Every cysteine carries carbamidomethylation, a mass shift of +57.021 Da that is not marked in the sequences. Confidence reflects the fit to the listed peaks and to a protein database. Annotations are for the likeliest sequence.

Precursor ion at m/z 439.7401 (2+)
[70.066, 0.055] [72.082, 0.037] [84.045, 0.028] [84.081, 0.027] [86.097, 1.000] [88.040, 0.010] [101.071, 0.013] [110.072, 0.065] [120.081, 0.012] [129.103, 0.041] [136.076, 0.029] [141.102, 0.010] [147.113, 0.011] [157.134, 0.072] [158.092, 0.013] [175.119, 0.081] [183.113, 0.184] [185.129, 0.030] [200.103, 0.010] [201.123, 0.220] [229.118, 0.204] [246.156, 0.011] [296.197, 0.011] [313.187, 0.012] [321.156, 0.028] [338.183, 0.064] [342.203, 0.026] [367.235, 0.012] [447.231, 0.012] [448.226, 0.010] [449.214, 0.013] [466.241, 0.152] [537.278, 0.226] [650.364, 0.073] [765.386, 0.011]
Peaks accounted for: Imm-Q-NH3 at 84.045 | Imm-L/I at 86.097 | Imm-D at 88.040 | Imm-Q at 101.071 | Imm-Y at 136.076 | internal LA-CO at 157.134 | y1-NH3+ at 158.092 | y1+ at 175.119 | internal LA at 185.129 | internal AQ at 200.103 | a2+ at 201.123 | b2+ at 229.118 | internal LAQ at 313.187 | y2-NH3+ at 321.156 | y2+ at 338.183 | b3+ at 342.203 | y3-NH3+ at 449.214 | y3+ at 466.241 | y4+ at 537.278 | y5+ at 650.364 | y6+ at 765.386
First choice: LDLAQYR (99%)
Modifications: none; Theoretical neutral mass: 877.4658 Da; Error: -0.1 ppm; Share of listed intensity explained: 82%; Cleavages seen: 6 of 6; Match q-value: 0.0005; Protein match: ATP synthase subunit alpha (atpA, P55987); Organism: Helicobacter pylori; Neutral mass: 877.466 Da

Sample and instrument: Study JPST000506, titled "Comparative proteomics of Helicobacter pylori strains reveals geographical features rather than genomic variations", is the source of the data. The sample: organism: Helicobacter pylori. Peptides were produced with trypsin as the protease.